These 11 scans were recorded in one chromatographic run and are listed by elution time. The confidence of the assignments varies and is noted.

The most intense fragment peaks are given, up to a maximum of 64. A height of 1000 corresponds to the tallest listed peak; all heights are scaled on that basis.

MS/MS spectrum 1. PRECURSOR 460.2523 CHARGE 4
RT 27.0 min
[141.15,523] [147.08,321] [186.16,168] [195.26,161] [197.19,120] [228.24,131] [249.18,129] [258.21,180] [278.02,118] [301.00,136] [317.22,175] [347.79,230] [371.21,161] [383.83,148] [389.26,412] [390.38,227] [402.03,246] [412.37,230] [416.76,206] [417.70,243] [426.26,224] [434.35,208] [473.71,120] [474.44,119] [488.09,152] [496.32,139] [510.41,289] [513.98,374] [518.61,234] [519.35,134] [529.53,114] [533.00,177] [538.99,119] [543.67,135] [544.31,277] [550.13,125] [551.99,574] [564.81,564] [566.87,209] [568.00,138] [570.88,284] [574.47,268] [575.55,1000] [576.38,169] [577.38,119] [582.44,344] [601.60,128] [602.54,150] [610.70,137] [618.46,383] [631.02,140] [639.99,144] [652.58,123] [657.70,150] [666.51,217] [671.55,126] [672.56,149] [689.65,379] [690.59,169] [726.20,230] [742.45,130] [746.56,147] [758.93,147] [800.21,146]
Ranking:
1) C(+57.02)RTIASLLTAAPNPHSK via the M+1 peak	unlikely
Ions assigned:
y(12) 2+: 618.46
y(5): 582.44
y(1): 147.08
b(10) 2+: 544.31
y(10) 2+: 518.61
b(2): 317.22
y(3): 371.21

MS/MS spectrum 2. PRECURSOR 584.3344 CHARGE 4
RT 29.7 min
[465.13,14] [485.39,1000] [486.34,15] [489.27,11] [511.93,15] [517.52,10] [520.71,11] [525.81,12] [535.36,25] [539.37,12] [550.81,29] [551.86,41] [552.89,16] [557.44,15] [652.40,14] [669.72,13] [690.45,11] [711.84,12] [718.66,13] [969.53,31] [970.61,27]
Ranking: none found

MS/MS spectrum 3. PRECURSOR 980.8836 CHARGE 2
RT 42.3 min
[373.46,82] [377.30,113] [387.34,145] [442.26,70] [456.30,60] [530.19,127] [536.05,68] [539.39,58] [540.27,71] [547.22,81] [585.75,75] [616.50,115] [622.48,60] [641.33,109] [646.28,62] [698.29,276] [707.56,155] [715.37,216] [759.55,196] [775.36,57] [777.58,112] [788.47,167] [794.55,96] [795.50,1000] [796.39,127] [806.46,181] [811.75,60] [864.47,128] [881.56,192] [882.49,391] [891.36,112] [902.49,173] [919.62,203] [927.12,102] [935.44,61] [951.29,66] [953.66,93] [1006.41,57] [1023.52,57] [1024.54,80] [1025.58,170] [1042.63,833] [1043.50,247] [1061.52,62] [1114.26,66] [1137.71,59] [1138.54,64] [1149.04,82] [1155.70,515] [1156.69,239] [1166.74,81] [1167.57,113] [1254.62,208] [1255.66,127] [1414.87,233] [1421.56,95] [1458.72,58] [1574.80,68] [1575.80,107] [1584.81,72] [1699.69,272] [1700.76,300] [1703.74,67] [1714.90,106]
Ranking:
1) C(+57.02)PEC(+57.02)C(+57.02)VIC(+57.02)SPGTYN(+0.98)SR	confident
Chemical formula: C77H121N23O29S4; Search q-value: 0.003; Protein match: Zona pellucida-binding protein 1 (ZPBP, Q29108)
Ions assigned:
y(7): 795.50
y(9): 1042.63
y(10): 1155.70
y(8): 882.49
b(14) isotope: 1700.76
y(6): 698.29
b(14): 1699.69
y(9) isotope: 1043.50
y(10) isotope: 1156.69
y(12): 1414.87
y(11): 1254.62
b(7): 919.62
b(6): 806.46
y(9)-NH3: 1025.58
b(6)-H2O: 788.47
b(5): 707.56
b(3): 387.34
y(8)-H2O: 864.47
y(7) isotope: 796.39
y(11) isotope: 1255.66
y(3): 377.30
y(7)-H2O: 777.58
y(5): 641.33
b(12): 1421.56
b(9): 1166.74
b(4): 547.22
y(9)-H2O: 1024.54
b(13): 1584.81
y(4): 540.27
y(13): 1574.80
y(14): 1703.74
b(8)-H2O: 1061.52
y(10)-H2O: 1137.71

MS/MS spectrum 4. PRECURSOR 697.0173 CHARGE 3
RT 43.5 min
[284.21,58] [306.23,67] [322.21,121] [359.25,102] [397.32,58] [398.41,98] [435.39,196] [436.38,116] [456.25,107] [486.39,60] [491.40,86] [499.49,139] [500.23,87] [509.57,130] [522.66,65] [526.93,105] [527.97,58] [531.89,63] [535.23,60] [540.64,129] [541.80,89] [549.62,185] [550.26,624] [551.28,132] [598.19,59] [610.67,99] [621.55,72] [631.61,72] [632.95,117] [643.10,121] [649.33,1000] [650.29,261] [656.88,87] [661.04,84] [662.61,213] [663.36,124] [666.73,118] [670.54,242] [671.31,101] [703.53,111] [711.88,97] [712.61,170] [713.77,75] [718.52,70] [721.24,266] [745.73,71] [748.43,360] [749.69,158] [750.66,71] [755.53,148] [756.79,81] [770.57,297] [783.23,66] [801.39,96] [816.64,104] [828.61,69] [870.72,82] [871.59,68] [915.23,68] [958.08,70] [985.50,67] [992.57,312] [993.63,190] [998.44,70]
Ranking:
1) RLQQTQN(+0.98)QVDEVVDIM(+15.99)R	possible
2) RLQQTQNQ(+0.98)VDEVVDIM(+15.99)R	unlikely
3) RLQQTQ(+0.98)NQVDEVVDIM(+15.99)R	unlikely
4) RLQQ(+0.98)TQNQVDEVVDIM(+15.99)R	unlikely
The site of the modification is ambiguous.
Ions assigned under the best match:
y(5): 649.33
y(4): 550.26
y(6): 748.43
y(8): 992.57
b(13) 2+: 770.57
b(12) 2+: 721.24
y(5) isotope: 650.29
y(3): 435.39
y(8) isotope: 993.63
b(9) 2+: 549.62
b(6): 755.53
y(4) isotope: 551.28
y(2): 322.21
y(10) 2+: 610.67
b(3): 398.41
b(12)-H2O 2+: 711.88
b(8): 998.44

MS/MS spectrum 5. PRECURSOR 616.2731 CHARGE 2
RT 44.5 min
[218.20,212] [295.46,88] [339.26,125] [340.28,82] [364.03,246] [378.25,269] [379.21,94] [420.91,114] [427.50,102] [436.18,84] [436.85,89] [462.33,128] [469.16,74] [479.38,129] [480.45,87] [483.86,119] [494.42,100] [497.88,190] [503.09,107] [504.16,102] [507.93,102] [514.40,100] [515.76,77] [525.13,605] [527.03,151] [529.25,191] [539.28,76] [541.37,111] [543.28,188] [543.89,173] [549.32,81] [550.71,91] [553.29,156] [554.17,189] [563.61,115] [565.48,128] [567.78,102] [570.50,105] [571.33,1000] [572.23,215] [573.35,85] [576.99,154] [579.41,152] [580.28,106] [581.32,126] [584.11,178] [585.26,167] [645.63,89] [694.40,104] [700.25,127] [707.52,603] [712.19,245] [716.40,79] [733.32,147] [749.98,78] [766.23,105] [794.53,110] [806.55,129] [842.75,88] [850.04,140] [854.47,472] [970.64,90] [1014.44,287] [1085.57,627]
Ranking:
1) HILDDIM(+15.99)C(+57.02)AQ	confident
Chemical formula: C50H82N14O18S2; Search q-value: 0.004; Protein match: Sperm acrosome associated 5 (SPACA5, D5K891); Specificity: one end was not made by the enzyme
Ions assigned:
b(9): 1085.57
y(4): 525.13
b(6): 707.52
b(7): 854.47
b(8): 1014.44
y(3): 378.25
y(2): 218.20
b(4): 479.38
y(3) isotope: 379.21

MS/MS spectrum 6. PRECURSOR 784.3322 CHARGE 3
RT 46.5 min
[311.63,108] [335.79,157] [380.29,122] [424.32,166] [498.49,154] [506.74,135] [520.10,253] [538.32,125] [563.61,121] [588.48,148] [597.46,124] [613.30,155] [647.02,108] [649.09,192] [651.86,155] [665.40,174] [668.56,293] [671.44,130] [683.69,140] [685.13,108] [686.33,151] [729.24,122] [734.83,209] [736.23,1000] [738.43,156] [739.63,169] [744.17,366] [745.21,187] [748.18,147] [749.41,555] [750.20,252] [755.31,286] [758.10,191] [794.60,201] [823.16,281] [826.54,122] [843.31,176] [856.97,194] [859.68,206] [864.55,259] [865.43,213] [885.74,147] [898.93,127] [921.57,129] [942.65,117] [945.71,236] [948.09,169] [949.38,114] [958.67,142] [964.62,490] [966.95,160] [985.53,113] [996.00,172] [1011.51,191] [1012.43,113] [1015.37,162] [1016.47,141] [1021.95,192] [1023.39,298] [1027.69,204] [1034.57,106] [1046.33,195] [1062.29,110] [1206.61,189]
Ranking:
1) FIYGGC(+57.02)QGNNNNFQ(+0.98)SENVC(+57.02)K	possible
2) FIYGGC(+57.02)QGNNNN(+0.98)FQSENVC(+57.02)K	unlikely
3) FIYGGC(+57.02)QGNN(+0.98)NNFQSENVC(+57.02)K	unlikely
4) FIYGGC(+57.02)QGNNN(+0.98)NFQSENVC(+57.02)K	unlikely
The site of the modification is ambiguous.
Ions assigned under the best match:
y(6): 736.23
y(17) 2+: 964.62
b(13) 2+: 744.17
y(4): 520.10
y(12) 2+ or b(13)-H2O 2+: 734.83
y(5): 649.09
b(11) 2+: 613.30
y(8) 2+: 506.74
b(5): 538.32

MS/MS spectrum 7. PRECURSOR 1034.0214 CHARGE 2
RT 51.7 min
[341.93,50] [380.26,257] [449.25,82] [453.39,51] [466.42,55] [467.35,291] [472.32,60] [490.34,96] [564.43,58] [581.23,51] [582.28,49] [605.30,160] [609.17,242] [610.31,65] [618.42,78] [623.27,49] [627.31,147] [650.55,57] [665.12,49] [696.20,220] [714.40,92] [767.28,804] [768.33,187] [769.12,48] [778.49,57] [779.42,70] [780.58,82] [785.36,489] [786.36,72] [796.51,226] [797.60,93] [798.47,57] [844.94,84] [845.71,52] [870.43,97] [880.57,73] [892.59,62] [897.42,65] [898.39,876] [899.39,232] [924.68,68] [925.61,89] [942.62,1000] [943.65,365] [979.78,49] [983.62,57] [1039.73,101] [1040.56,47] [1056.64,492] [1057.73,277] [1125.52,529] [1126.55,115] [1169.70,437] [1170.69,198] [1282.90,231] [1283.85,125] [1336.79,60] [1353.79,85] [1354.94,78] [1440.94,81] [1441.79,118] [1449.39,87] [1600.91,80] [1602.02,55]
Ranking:
1) C(+39.99)HVSC(+57.02)SALLNPNLKETIK	likely
Ions assigned:
y(8): 942.62
b(8): 898.39
b(7)-H2O: 767.28
b(10): 1125.52
y(9): 1056.64
b(7): 785.36
y(10): 1169.70
y(8) isotope: 943.65
b(4): 467.35
y(9) isotope: 1057.73
b(3): 380.26
b(5)-H2O: 609.17
b(8) isotope: 899.39
y(11): 1282.90
b(6)-H2O: 696.20
y(10) isotope: 1170.69
b(7)-H2O isotope: 768.33
b(5): 627.31
y(11) isotope: 1283.85
b(10) isotope: 1126.55
y(9)-NH3: 1039.73
a(8): 870.43
y(4): 490.34
b(6): 714.40
y(8)-NH3: 925.61
y(12): 1353.79
y(15) 2+ or b(15)-H2O 2+: 844.94
b(4)-H2O: 449.25
y(13): 1440.94
y(14): 1600.91
y(5): 618.42
y(12) isotope: 1354.94
b(7) isotope: 786.36
y(8)-H2O: 924.68
b(5)-H2O isotope: 610.31
y(4)-H2O: 472.32
y(14) isotope: 1602.02
y(9)-NH3 isotope: 1040.56

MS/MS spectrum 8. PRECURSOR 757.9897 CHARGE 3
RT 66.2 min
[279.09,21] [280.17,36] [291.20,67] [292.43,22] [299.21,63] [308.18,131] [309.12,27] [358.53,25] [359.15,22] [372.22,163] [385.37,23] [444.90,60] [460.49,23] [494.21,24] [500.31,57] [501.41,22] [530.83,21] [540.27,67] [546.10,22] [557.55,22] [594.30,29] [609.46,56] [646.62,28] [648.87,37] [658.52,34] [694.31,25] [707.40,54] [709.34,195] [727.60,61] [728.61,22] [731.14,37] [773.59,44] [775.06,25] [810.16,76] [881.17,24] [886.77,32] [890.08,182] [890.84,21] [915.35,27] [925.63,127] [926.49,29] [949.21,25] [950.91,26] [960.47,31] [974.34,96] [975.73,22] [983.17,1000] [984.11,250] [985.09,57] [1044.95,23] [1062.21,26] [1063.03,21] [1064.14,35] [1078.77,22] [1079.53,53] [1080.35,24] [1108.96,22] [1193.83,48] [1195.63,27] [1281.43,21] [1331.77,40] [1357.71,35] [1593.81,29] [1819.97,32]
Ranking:
1) FC(+57.02)N(+0.98)AC(+57.02)DFYDGFTC(+57.02)LKPQK	likely
Ions assigned:
y(16) 2+: 983.17
y(17) 3+: 709.34
y(14) 2+: 890.08
y(3): 372.22
b(2): 308.18
y(15) 2+: 925.63
y(16)-H2O 2+ or y(16)-NH3 2+: 974.34
y(13) 2+: 810.16
y(4): 500.31
b(8): 1079.53
y(10): 1193.83
y(6): 773.59
a(2): 280.17
b(15) 2+: 950.91
b(4): 494.21
b(8) isotope: 1080.35
y(4) isotope: 501.41
y(9): 1078.77

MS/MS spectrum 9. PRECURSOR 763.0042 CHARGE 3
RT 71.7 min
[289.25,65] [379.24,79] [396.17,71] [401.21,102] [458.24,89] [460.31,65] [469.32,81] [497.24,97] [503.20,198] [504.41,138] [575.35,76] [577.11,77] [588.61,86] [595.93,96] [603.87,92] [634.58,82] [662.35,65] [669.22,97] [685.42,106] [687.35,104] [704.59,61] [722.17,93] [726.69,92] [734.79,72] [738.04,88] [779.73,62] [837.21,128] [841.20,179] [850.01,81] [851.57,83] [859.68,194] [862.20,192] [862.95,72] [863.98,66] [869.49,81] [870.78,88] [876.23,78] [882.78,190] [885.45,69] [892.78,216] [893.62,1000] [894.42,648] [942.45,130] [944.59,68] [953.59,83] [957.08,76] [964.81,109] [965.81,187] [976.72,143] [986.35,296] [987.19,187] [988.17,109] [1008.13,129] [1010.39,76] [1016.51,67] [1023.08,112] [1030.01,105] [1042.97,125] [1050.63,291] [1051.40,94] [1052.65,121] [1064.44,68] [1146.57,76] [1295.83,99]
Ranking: not identified

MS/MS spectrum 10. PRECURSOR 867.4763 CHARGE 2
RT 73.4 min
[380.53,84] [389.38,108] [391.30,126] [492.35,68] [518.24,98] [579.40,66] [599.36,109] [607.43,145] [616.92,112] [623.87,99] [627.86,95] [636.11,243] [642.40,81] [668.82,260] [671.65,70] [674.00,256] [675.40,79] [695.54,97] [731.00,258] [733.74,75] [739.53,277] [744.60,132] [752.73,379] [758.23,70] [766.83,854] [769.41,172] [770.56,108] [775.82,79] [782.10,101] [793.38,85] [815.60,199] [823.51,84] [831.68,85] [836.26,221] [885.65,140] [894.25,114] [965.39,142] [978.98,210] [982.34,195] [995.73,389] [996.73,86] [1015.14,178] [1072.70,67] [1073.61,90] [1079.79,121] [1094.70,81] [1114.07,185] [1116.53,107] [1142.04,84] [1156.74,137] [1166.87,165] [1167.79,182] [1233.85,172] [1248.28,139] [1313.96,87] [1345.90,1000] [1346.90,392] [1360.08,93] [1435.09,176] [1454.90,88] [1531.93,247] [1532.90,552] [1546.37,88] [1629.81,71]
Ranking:
1) FARPAPVPEPGLLWPS	confident
Chemical formula: C84H124N20O20; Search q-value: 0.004; Protein match: Coiled-coil domain containing 179 (A0A8D0V774); Specificity: one end was not made by the enzyme
Ions assigned:
b(13): 1345.90
b(14) 2+: 766.83
b(13) isotope: 1346.90
y(9): 995.73
b(7): 739.53
b(14): 1531.93
y(7): 769.41
y(3): 389.38
y(7) isotope: 770.56
y(9) isotope: 996.73
y(10): 1094.70

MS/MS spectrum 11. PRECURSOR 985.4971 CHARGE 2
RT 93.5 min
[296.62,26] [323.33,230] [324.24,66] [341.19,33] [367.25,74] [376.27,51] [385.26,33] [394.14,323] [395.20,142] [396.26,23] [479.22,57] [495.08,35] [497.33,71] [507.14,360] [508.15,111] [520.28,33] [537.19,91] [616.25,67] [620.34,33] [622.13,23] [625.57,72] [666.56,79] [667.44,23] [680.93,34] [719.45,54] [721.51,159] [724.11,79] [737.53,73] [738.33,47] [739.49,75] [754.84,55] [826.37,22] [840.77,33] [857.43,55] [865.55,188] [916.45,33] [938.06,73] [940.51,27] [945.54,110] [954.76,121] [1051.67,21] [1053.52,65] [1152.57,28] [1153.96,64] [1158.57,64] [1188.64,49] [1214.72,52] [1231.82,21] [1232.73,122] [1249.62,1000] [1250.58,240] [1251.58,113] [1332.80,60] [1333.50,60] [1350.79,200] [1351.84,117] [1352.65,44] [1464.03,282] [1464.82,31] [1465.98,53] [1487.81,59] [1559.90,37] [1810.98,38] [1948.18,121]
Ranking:
1) (+27.99)-FFALLTPTWKAETTC(+57.02)R	probable
Chemical formula: C91H136N22O25S; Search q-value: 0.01
Ions assigned:
y(10): 1249.62
b(4): 507.14
b(3): 394.14
y(12): 1464.03
y(10) isotope: 1250.58
b(2): 323.33
y(11): 1350.79
y(7): 865.55
b(6): 721.51
y(10)-NH3: 1232.73
y(11) isotope: 1351.84
b(4) isotope: 508.15
y(4): 537.19
y(5): 666.56
y(6): 737.53
y(10) 2+: 625.57
y(11)-H2O: 1332.80
y(6)-H2O: 719.45
b(3)-H2O: 376.27
y(13)-NH3: 1559.90
b(5): 620.34
y(4)-NH3: 520.28
y(9): 1152.57
y(5) isotope: 667.44
y(10)-H2O: 1231.82
y(8): 1051.67

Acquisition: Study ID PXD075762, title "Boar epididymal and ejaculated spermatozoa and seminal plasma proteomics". Organism(s): Sus scrofa domesticus. Digestion of the proteins employed trypsin. Spectra from LTQ Orbitrap Velos, fragmentation method CID. Low-resolution MS/MS; allow 0.5 m/z on fragment masses.